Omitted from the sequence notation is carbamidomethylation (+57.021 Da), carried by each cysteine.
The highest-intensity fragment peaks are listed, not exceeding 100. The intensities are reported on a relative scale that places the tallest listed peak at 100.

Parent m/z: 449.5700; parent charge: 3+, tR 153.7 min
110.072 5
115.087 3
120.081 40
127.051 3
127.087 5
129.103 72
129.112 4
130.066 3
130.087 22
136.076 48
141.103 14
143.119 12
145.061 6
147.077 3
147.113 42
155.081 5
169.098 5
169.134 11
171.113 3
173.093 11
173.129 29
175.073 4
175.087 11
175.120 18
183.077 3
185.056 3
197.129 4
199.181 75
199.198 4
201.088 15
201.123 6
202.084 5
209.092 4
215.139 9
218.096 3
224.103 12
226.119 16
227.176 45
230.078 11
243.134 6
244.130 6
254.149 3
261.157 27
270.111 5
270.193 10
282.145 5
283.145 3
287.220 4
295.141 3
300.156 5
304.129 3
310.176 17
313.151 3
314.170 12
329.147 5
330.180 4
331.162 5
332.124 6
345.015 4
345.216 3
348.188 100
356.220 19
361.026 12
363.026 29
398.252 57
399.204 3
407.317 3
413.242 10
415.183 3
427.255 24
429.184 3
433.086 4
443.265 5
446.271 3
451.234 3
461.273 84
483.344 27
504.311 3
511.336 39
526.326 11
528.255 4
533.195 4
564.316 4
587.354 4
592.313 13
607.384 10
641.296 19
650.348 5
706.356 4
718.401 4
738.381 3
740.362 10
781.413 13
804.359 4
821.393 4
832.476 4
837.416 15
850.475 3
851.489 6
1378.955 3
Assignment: LIEAVDNMLSNK (99%)
Chemical formula: C57H99N15O20S | Error: -2.2 ppm | Measured neutral mass: 1345.688 Da | Order taken from the database: none
Identified fragments: 147.113 y1; 261.157 y2; 348.188 y3; 461.273 y4; 592.313 y5; 706.356 y6; 821.393 y7; 227.176 b2; 356.220 b3; 427.255 b4; 526.326 b5; 129.103 y1-H2O; 130.087 y1-NH3; 244.130 y2-NH3; 330.180 y3-H2O; 331.162 y3-NH3; 443.265 y4-H2O; 804.359 y7-NH3; 199.181 a2; 282.145 int EAV-H2O; 300.156 int EAV; 314.170 int IEA; 329.147 int VDN; 413.242 int IEAV; 415.183 int EAVD

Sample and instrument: The sample comes from Homo sapiens. The sample: strain: HEK293T; material: cells; method: Q Exactive, data-dependent MS/MS. Enzyme used for proteolysis: trypsin. The data were collected using HCD fragmentation.